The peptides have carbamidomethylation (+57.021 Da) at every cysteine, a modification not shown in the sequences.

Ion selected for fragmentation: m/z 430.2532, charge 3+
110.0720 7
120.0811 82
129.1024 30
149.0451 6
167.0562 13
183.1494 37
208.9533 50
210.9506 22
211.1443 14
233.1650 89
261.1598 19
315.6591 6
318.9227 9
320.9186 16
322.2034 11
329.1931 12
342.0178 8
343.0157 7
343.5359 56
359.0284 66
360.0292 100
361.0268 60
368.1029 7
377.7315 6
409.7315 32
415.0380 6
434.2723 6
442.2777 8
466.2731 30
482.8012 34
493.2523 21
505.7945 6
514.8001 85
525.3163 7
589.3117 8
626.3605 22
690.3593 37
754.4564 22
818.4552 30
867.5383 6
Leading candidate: FLPLKTM(ox)LGPR (near certain)
Molecular formula: C60H101N15O14S | Precursor error: +0.4 ppm | Matched intensity: 59% | From protein: mRNA-capping enzyme (RNGTT, O60942) | Location: 24-34 | Taxon: Homo sapiens | Observed mass: 1287.738 Da | Residues the ladder does not order: F1-L2, G9-R11
Annotation: 120.0811 imm(F); 183.1494 int LP-28; 211.1443 int LP; 233.1650 a_2; 261.1598 b_2; 329.1931 y_3; 343.5359 y_9^3; 377.7315 y_7-64^2; 409.7315 y_7^2; 434.2723 y_8-64^2; 442.2777 y_4; 466.2731 y_8^2; 482.8012 y_9-64^2; 505.7945 y_9-18^2; 514.8001 y_9^2; 525.3163 y_5-64; 589.3117 y_5; 626.3605 y_6-64; 690.3593 y_6; 754.4564 y_7-64; 818.4552 y_7; 867.5383 y_8-64

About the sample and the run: The specimen is from Homo sapiens. Proteolysis: trypsin. Acquired with HCD fragmentation.